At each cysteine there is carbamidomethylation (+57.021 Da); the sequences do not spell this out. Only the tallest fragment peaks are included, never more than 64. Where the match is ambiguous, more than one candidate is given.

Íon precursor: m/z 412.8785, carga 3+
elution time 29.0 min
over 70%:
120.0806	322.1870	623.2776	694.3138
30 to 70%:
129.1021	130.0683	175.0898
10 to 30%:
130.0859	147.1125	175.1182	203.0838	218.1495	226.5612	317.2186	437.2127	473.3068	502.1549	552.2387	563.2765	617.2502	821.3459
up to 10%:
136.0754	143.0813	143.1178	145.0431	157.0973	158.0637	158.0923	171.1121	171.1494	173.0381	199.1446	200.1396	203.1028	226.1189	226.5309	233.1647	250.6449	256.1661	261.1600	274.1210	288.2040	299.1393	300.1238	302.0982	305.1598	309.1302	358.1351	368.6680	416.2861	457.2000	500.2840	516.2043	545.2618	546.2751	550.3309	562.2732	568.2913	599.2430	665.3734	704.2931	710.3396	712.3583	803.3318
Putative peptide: TERDDFGVVAK
Estimated confidence: 99%
Mods: none | Molecular formula: C53H85N15O19 | Theoretical neutral mass: 1235.6146 Da | Mass error: -0.8 ppm | Bonds covered: 7 of 10 | Species: Fervidobacterium changbaicum | Specificity: one end was not made by the enzyme | Residues whose order the peaks leave open: E2-D5
Matched peaks: {"Imm-F": 120.0806, "y1-H2O": 129.1021, "y2": 218.1495, "b5": 617.2502, "y1": 147.1125, "y3": 317.2186, "y5": 473.3068, "b7": 821.3459, "y1-NH3": 130.0859, "int(GVV)": 256.1661, "y2-H2O": 200.1396, "int(ERDD)": 516.2043, "b5-H2O": 599.2430, "y4": 416.2861, "b7-H2O": 803.3318, "b5-H2O^2": 300.1238, "y10^2": 568.2913, "b5^2": 309.1302, "a2": 203.1028}

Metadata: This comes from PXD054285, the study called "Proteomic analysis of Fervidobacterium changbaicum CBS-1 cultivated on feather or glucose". The sample derives from Fervidobacterium changbaicum. The sample: strain: CBS-1; genome: CP026721. Protein digestion was performed with trypsin. Instrument used: Orbitrap Exploris 480.